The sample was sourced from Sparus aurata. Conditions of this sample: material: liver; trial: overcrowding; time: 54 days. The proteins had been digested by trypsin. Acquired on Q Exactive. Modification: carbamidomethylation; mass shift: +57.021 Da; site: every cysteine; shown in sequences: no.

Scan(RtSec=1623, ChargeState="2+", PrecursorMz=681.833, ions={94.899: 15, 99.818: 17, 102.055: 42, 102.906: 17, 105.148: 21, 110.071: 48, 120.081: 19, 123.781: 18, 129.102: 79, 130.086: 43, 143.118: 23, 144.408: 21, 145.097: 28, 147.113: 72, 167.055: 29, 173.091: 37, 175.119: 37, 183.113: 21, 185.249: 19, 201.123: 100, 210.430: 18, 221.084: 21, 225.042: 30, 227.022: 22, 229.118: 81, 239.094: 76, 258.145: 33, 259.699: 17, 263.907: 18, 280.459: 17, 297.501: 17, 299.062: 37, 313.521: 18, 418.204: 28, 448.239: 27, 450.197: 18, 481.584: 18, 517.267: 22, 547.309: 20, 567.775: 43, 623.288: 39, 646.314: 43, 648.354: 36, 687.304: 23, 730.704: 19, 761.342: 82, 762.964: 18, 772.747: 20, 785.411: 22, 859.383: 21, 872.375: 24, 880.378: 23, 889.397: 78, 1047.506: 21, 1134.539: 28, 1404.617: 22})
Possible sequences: {"VESDFHTVTAEK": "confident"}
Mods: none
Formula: C59H91N15O22
Calculated mass: 1361.6463 Da
Cleavages seen: 7 of 11
Protein match: Si:dkey-12e7.4 (LOC115586022, A0A671TX44)
Observed mass: 1361.651 Da
Order not shown by the fragments: V1-E2, D4-F5, T9-E11
Peak labels: a2 at 201.123; b2 at 229.118; y1-H2O at 129.102; y1 at 147.113; immonium H at 110.071; y1-NH3 at 130.086; y10++ at 567.775; immonium E at 102.055; y11-H2O++ at 623.288; y6 at 648.354; y2-H2O at 258.145; y10 at 1134.539; y4 at 448.239; y7 at 785.411; y9 at 1047.506; y5 at 547.309; immonium F at 120.081
Apparently also in the isolation window: ATSDVQDEVQDR [z=2] - b2 at 173.091; y1 at 175.119; y3 at 418.204; y5 at 646.314; y6 at 761.342; y7 at 889.397